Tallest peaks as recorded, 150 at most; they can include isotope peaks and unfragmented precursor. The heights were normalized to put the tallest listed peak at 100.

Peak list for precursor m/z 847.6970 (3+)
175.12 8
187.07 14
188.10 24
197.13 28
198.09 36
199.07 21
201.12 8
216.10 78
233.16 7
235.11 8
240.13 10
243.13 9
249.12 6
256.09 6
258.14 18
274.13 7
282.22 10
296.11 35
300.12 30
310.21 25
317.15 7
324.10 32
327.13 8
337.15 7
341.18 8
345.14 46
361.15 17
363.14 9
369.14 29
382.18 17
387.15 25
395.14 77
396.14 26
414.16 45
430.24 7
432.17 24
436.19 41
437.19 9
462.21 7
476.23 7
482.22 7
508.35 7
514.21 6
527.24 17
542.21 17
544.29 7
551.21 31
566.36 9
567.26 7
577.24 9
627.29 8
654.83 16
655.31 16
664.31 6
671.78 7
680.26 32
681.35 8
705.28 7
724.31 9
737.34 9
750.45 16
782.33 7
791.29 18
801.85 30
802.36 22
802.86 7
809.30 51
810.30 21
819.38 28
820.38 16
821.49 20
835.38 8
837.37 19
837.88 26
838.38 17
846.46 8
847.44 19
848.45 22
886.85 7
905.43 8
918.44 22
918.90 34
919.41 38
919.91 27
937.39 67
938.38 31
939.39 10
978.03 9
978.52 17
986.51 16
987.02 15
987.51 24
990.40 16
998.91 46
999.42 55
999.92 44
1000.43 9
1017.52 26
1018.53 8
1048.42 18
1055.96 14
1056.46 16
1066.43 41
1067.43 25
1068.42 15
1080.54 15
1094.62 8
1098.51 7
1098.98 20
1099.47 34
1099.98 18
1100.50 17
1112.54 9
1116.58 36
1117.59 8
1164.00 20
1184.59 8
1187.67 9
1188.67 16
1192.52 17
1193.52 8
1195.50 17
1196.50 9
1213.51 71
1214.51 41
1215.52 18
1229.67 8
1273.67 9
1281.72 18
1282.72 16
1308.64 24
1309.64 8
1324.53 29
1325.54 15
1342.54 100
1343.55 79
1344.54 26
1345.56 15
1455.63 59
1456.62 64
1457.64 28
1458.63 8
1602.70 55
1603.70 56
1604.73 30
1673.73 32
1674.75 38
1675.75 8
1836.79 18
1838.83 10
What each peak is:
- 187.07: int(GE)
- 188.10: a2
- 198.09: b2-H2O
- 201.12: int(SL)
- 216.10: b2
- 235.11: int(YA)
- 243.13: int(IE)
- 258.14: y2-H2O
- 296.11: int(C(+57.02)Y-CO)
- 317.15: a3
- 324.10: int(C(+57.02)Y)
- 327.13: b3-H2O
- 345.14: b3
- 361.15: int(SLC(+57.02))
- 382.18: int(YAF)
- 395.14: int(C(+57.02)YA)
- 396.14: int(C(+57.02)YA) M+1
- 414.16: b4-H2O
- 432.17: b4
- 436.19: y3
- 437.19: int(LC(+57.02)Y)
- 527.24: b5-H2O
- 542.21: int(C(+57.02)YAF)
- 551.21: y4
- 671.78: y10++
- 680.26: y5
- 705.28: b6
- 791.29: y6-H2O
- 801.85: y12++
- 809.30: y6
- 810.30: y6 M+1
- 837.37: y13++
- 837.88: y13++ M+1
- 838.38: y13++ M+2
- 918.90: y14++
- 919.41: y14++ M+1
- 919.91: y14++ M+2
- 937.39: y7
- 990.40: y15-NH3++
- 998.91: y15++
- 999.42: y15++ M+1
- 999.92: y15++ M+2
- 1000.43: y15++ M+3
- 1048.42: y8-H2O
- 1066.43: y8
- 1098.98: y17++
- 1195.50: y9-H2O
- 1213.51: y9
- 1214.51: y9 M+1
- 1215.52: y9 M+2
- 1324.53: y10-H2O
- 1325.54: y10-H2O M+1
- 1342.54: y10
- 1343.55: y10 M+1
- 1344.54: y10 M+2
- 1345.56: y10 M+3
- 1455.63: y11
- 1456.62: y11 M+1
- 1602.70: y12
- 1603.70: y12 M+1
- 1673.73: y13
- 1836.79: y14
First choice: (+57.02)-TGESLC(+57.02)YAFIEFEKEEDC(+57.02)EK
Assignment confidence: 0.65

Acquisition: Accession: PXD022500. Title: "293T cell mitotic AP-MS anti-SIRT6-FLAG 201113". Sample from Homo sapiens. For digestion, trypsin was used. Peptides were fragmented with HCD and the spectra were recorded on Q Exactive HF.